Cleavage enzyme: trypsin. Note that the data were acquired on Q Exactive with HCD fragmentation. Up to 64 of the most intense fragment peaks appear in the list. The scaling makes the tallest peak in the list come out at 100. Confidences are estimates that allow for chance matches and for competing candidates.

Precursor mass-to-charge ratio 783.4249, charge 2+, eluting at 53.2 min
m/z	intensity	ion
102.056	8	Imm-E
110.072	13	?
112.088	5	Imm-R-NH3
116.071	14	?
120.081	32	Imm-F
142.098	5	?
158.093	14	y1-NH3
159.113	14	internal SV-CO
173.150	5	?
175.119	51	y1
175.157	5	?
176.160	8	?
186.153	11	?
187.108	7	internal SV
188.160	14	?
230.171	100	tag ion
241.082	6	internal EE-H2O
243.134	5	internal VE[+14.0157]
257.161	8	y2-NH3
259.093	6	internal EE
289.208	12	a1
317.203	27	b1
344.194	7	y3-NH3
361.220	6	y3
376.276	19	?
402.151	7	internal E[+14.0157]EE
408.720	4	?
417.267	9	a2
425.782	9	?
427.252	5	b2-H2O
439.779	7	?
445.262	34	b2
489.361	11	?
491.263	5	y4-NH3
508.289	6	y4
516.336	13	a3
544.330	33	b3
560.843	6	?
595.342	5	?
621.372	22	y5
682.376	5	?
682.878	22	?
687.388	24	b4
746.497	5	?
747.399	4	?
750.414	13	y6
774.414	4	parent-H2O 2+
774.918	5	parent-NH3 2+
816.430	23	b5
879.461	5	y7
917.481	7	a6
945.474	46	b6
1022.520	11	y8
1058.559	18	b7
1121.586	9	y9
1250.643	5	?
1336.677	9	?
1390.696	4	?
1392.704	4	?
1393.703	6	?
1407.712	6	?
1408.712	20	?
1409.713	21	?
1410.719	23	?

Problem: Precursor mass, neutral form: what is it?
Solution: From (m/z − 1.00728) × 2 we get 1564.835 Da.

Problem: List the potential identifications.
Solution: [+229.1629]-SQVE[+14.0157]EELFSVR, probability 0.90

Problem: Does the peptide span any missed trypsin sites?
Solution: None.

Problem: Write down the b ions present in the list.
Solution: b1, b2, b3, b4, b5, b6 and b7.

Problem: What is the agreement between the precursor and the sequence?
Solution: That is an error of +3.4 ppm, since the calculated m/z is 783.4223.